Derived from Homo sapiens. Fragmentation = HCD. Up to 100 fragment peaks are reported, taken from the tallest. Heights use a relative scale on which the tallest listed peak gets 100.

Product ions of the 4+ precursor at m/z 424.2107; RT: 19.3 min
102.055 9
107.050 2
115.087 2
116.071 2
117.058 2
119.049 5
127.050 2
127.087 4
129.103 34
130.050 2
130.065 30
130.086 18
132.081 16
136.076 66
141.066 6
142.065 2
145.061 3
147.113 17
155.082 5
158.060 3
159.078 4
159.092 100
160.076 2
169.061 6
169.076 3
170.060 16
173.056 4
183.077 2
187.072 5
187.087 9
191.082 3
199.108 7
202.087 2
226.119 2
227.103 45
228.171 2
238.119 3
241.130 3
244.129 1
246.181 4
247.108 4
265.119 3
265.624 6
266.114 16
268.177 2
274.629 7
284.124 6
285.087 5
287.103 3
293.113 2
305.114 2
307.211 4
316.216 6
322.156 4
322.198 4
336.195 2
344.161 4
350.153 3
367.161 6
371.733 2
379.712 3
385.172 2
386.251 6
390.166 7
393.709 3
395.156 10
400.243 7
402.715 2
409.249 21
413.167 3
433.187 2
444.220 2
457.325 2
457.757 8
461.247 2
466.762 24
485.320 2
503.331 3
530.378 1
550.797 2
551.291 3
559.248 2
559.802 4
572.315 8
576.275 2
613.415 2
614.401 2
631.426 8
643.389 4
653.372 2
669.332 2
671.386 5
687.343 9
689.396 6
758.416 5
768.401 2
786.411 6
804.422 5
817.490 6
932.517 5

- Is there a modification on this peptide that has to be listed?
  No, none.

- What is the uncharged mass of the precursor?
  1692.814 Da, from (m/z − 1.00728) × 4.

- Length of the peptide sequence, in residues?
  It contains 14 residues.

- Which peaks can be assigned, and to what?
  imm(W) 159.09
imm(Y) 136.08
internal PE 227.10
y1-H2O 129.10
y8++ 466.76
y7++ 409.25
y1-NH3 130.09
y1 147.11
b3-H2O 266.11
b4-H2O 395.16
a1 102.06
y8-H2O++ 457.76
y5 631.43
internal PEY 390.17
y7-H2O++ 400.24
internal PE-CO 199.11
b2-H2O 169.06
b3 284.12
y7 817.49
y5++ 316.22
internal TRK 386.25
y8 932.52
b2 187.07
internal GP 155.08
y2 246.18
internal YW-CO 322.16
y9++ 559.80
a2 159.08
internal DG 173.06
y5-H2O++ 307.21
internal GP-CO 127.09
internal DG-CO 145.06
b4 413.17
y9-NH3++ 551.29
internal EY-CO 265.12
internal YW 350.15
y5-NH3 614.40
internal TRKV 485.32
internal GETR 444.22
y5-H2O 613.42
y2-H2O 228.17
a4 385.17
y9-H2O++ 550.80
internal EY 293.11
y6-H2O++ 371.73
y4 530.38

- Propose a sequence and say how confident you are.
  #1 EGPEYWDGETRKVK (0.99)

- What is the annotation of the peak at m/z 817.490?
  The m/z 817.490 peak is y7, meaning the last 7 residues (GETRKVK), charge 1+.

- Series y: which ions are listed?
  y1, y2, y4, y5, y7, y8 and y9.

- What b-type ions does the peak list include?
  b2, b3 and b4.